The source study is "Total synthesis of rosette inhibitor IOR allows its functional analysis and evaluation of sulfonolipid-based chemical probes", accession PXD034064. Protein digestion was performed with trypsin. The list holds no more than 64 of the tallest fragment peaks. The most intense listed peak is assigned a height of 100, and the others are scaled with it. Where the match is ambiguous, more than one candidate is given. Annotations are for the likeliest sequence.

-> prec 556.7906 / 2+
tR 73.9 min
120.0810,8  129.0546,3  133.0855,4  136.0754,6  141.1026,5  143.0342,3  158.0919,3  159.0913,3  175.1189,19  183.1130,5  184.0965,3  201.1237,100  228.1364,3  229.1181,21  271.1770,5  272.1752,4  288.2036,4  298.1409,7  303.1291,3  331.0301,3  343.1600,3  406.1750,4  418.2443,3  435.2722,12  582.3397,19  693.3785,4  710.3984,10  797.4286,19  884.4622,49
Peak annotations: 175.1189 (y1 +R), 288.2036 (y2 +L), 435.2722 (y3 +F), 582.3397 (y4 +F), 710.3984 (y5 +Q), 797.4286 (y6 +S), 884.4622 (y7 +S), 229.1181 (b2 +DL), 158.0919 (y1-NH3), 271.1770 (y2-NH3), 418.2443 (y3-NH3), 693.3785 (y5-NH3), 298.1409 (b3-H2O), 201.1237 (a2), 303.1291 (internal-SSQ), 120.0810 (immonium F)
Suggested sequence: DLSSQFFLR
Match confidence: almost certain, 99%
Theoretical neutral mass: 1111.5662 Da | Bond coverage: 7 of 8 | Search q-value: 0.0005 | Protein's organism: Salpingoeca rosetta | Measured neutral mass: 1111.567 Da | Residues whose order the peaks leave open: D1-L2